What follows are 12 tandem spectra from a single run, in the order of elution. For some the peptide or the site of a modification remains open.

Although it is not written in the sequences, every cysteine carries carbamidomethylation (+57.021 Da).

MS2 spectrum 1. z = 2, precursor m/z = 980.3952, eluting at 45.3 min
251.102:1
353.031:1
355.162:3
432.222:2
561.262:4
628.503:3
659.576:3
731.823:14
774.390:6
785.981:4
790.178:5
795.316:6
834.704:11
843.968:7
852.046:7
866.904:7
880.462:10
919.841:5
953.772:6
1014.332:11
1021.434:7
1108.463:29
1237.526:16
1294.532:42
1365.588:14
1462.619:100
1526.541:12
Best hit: YSSCPAGESCSNVEQER (0.99)
Interpreted peaks: 251.102 -> b_2, 355.162 -> PAGE internal, 432.222 -> y_3, 561.262 -> y_4, 731.823 -> y_13^2, 1021.434 -> y_8, 1108.463 -> y_9, 1237.526 -> y_10, 1294.532 -> y_11, 1365.588 -> y_12, 1462.619 -> y_13

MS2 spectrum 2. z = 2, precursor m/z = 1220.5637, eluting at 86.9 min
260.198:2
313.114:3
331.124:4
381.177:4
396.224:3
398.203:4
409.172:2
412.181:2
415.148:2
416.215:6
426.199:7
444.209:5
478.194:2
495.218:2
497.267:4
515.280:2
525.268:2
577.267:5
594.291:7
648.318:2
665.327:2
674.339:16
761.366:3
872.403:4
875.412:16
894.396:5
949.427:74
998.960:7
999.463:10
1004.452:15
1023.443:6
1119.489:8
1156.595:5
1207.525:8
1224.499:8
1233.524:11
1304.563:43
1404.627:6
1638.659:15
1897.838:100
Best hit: GGESIVPGPENVANDEGGSPSDDLK (0.99)
Interpreted peaks: 260.198 -> y_2, 313.114 -> b_4-18, 331.124 -> b_4, 381.177 -> PGPE internal, 415.148 -> PSDD internal, 416.215 -> a_5, 426.199 -> b_5-18, 444.209 -> b_5, 495.218 -> PGPEN internal, 525.268 -> b_6-18, 594.291 -> PGPENV internal, 674.339 -> y_6, 761.366 -> y_7, 875.412 -> y_9, 949.427 -> y_19^2, 998.960 -> y_20^2, 999.463 -> y_20^2 13C, 1004.452 -> y_10, 1119.489 -> y_11, 1233.524 -> y_12, 1304.563 -> y_13, 1897.838 -> y_19

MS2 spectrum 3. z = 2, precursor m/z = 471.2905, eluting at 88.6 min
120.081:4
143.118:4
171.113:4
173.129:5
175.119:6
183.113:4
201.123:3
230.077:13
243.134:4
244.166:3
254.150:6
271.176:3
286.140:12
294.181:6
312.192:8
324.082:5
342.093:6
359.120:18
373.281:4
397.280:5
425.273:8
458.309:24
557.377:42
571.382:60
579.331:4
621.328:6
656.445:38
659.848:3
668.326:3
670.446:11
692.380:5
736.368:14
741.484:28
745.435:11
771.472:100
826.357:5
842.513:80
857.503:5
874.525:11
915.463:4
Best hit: VADVVGIIR (0.90)
Interpreted peaks: 143.118 -> a_2, 171.113 -> b_2, 175.119 -> y_1, 271.176 -> y_2-17, 286.140 -> b_3, 458.309 -> y_4, 557.377 -> y_5, 656.445 -> y_6, 771.472 -> y_7, 842.513 -> y_8
Further peaks fit a co-eluting peptide: VTAVPTLLK (2+), giving 201.123 -> b_2, 373.281 -> y_3, 571.382 -> y_5, 670.446 -> y_6, 741.484 -> y_7

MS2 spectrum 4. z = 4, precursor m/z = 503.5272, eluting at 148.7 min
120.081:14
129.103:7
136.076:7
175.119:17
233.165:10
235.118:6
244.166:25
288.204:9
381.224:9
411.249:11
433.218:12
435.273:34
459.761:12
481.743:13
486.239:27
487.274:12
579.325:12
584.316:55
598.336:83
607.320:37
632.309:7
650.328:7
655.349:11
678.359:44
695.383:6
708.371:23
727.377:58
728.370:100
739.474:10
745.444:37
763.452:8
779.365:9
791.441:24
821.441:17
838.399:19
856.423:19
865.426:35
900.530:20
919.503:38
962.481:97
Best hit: QLRPEALQLPHMWHVR (0.90)
Interpreted peaks: 175.119 -> y_1, 235.118 -> PH internal, 381.224 -> b_3-17, 411.249 -> y_3, 433.218 -> y_6^2, 459.761 -> b_8-18^2, 481.743 -> y_7^2, 607.320 -> b_5-17, 678.359 -> b_6-17, 695.383 -> b_6, 728.370 -> y_5, 791.441 -> b_7-17, 865.426 -> y_6, 919.503 -> b_8-17, 962.481 -> y_7
Further peaks fit a co-eluting peptide: TKGTDFEEYFLR (3+), giving 288.204 -> y_2, 435.273 -> y_3, 598.336 -> y_4, 727.377 -> y_5, 856.423 -> y_6

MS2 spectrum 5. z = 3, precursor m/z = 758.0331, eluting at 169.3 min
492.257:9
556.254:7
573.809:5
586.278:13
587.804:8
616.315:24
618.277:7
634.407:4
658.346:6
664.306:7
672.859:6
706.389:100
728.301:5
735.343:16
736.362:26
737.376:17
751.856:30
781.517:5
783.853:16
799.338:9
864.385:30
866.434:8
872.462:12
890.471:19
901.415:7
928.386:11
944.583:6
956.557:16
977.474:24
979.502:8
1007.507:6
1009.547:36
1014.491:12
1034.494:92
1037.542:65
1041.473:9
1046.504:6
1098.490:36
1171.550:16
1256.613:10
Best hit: (-17.03)-QRPLLDPSFHGLEAGDSFM(+15.99)R (0.90)
Interpreted peaks: 492.257 -> y_4-64, 556.254 -> y_4, 586.278 -> y_11-64^2, 587.804 -> b_10^2, 616.315 -> b_11^2, 618.277 -> y_11^2, 664.306 -> y_6-64, 672.859 -> b_12^2, 706.389 -> b_6, 728.301 -> y_6, 735.343 -> y_7-64, 737.376 -> b_13^2, 751.856 -> y_14-64^2, 783.853 -> y_14^2, 799.338 -> y_7, 864.385 -> y_8-64, 872.462 -> b_8-18, 890.471 -> b_8, 928.386 -> y_8, 977.474 -> y_9-64, 1009.547 -> a_9, 1034.494 -> y_10-64, 1037.542 -> b_9, 1041.473 -> y_9, 1098.490 -> y_10, 1171.550 -> y_11-64

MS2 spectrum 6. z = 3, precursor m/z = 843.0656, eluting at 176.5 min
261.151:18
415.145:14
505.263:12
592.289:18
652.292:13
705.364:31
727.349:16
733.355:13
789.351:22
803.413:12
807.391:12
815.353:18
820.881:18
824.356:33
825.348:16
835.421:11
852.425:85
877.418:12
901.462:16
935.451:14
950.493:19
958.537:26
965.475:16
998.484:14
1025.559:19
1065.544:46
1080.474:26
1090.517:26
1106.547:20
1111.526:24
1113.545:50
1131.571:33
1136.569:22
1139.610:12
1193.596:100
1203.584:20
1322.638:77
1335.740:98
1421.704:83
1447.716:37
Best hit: ETSDVIELTDGNFNQLVM(+15.99)KDDK (0.90)
Interpreted peaks: 415.145 -> b_4-18, 505.263 -> y_4, 652.292 -> y_5, 733.355 -> y_6-18, 820.881 -> y_14^2, 877.418 -> y_15^2, 998.484 -> y_17^2, 1106.547 -> y_9

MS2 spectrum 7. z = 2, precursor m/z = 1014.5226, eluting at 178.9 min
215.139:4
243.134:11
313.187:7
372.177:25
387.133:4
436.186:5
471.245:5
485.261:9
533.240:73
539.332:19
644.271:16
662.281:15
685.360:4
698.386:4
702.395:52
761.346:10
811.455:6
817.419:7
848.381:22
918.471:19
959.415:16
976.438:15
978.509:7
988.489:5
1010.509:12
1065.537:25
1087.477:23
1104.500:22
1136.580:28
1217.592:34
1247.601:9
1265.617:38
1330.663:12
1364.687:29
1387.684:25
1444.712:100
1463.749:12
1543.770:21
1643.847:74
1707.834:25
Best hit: LEELVGGLLQQSVEPCEK (0.99)
Interpreted peaks: 215.139 -> a_2, 243.134 -> b_2, 372.177 -> b_3, 387.133 -> EPC internal, 436.186 -> y_3, 471.245 -> EELV internal, 485.261 -> b_4, 533.240 -> y_4, 644.271 -> y_5-18, 662.281 -> y_5, 761.346 -> y_6, 811.455 -> b_8, 848.381 -> y_7, 959.415 -> y_8-17, 976.438 -> y_8, 1087.477 -> y_9-17, 1104.500 -> y_9, 1217.592 -> y_10, 1330.663 -> y_11, 1387.684 -> y_12, 1444.712 -> y_13, 1543.770 -> y_14
Further peaks fit a co-eluting peptide: SGDAAM(+15.99)VNMEPSKPM(+15.99)VVEAFTDYPPLGR (3+), giving 539.332 -> y_5, 702.395 -> y_6, 817.419 -> y_7, 918.471 -> y_8, 1065.537 -> y_9, 1136.580 -> y_10, 1265.617 -> y_11, 1364.687 -> y_12, 1463.749 -> y_13, 1707.834 -> y_15

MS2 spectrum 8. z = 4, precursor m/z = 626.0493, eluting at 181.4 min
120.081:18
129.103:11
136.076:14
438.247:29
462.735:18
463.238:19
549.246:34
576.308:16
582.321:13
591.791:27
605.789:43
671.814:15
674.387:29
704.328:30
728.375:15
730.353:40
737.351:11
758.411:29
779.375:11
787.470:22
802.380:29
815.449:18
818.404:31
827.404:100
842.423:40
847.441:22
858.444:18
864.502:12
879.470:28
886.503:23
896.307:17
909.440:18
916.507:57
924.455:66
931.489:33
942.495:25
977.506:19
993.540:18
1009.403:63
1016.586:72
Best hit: QWSYLEHNGLMFAPPYEPHGK (0.90)
Interpreted peaks: 120.081 -> F immonium, 129.103 -> y_1-18, 136.076 -> Y immonium, 438.247 -> y_4, 462.735 -> y_8^2, 463.238 -> LMFA internal, 549.246 -> b_9-18^2, 605.789 -> b_10-18^2, 730.353 -> y_6, 779.375 -> y_14^2, 827.404 -> y_7, 924.455 -> y_8

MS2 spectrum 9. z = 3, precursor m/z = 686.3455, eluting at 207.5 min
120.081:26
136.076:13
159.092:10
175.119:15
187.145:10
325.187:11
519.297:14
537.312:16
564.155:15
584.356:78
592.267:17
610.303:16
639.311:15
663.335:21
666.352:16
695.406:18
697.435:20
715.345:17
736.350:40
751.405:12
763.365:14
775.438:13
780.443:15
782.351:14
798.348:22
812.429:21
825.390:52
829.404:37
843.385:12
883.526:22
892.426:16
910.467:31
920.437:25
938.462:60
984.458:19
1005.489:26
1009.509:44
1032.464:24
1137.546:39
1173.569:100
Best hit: LFDPLPSNPALEHAFTCK (0.60)
Interpreted peaks: 120.081 -> F immonium, 736.350 -> y_13^2, 763.365 -> y_6, 1005.489 -> y_8, 1173.569 -> y_10

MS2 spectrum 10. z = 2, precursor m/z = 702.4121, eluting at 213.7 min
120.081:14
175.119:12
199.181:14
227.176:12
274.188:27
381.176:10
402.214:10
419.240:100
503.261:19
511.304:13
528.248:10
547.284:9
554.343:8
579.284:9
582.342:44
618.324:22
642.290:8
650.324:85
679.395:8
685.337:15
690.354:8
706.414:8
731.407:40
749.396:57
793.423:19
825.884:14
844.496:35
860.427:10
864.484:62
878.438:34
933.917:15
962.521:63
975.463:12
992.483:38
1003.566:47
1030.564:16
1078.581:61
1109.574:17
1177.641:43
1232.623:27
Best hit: LLVDVGTGFLIEK (0.90)
Interpreted peaks: 120.081 -> F immonium, 199.181 -> a_2, 227.176 -> b_2, 706.414 -> y_6, 864.484 -> y_8, 1078.581 -> y_10, 1177.641 -> y_11
Further peaks fit a co-eluting peptide: AVSDWLIASVEGR (2+), giving 175.119 -> y_1, 547.284 -> y_5, 618.324 -> y_6, 731.407 -> y_7, 1030.564 -> y_9, 1232.623 -> y_11

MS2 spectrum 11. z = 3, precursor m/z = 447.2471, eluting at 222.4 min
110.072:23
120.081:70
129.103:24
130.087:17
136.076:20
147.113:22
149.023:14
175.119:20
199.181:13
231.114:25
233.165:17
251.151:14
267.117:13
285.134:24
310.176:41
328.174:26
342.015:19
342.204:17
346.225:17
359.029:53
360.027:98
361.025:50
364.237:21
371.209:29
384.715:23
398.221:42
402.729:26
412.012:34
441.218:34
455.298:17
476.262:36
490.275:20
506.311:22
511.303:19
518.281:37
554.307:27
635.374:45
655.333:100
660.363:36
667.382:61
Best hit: QFLFHLIMYK (0.99)
Interpreted peaks: 110.072 -> H immonium, 120.081 -> F immonium, 129.103 -> y_1-18, 130.087 -> y_1-17, 136.076 -> Y immonium, 147.113 -> y_1, 251.151 -> HL internal, 285.134 -> FH internal, 310.176 -> y_2, 328.174 -> b_5-18^2, 364.237 -> HLI internal, 371.209 -> b_3-18, 384.715 -> b_6-18^2, 398.221 -> LFH internal, 402.729 -> y_6^2, 441.218 -> y_3, 476.262 -> y_7^2, 511.303 -> LFHL internal, 518.281 -> b_4-18, 554.307 -> y_4, 655.333 -> b_5-18, 667.382 -> y_5

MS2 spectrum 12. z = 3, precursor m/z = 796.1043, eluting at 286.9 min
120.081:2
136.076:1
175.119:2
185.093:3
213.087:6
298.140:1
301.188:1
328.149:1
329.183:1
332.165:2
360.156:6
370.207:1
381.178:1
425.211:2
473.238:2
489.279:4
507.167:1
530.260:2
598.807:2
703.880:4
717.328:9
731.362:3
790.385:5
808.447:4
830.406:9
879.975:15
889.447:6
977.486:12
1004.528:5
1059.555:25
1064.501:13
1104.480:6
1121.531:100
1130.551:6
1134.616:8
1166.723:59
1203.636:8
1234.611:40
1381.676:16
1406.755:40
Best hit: APETVLQQLPLHGLVWDVTNR (0.90)
Interpreted peaks: 175.119 -> y_1, 298.140 -> b_3, 328.149 -> PET internal, 370.207 -> LQQ internal, 381.178 -> b_4-18, 489.279 -> y_4, 598.807 -> y_10^2, 703.880 -> y_12^2, 790.385 -> y_6, 879.975 -> y_15-17^2, 889.447 -> y_7, 1059.555 -> y_9, 1406.755 -> y_12

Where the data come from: Species listed for the study: Homo sapiens and Toxoplasma gondii RH. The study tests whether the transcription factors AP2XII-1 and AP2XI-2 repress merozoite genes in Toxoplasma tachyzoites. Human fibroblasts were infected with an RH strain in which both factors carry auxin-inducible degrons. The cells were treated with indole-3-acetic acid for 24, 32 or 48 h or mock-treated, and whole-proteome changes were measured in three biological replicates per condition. Proteolytic enzyme: trypsin. The experiment used Q Exactive HF as its mass spectrometer.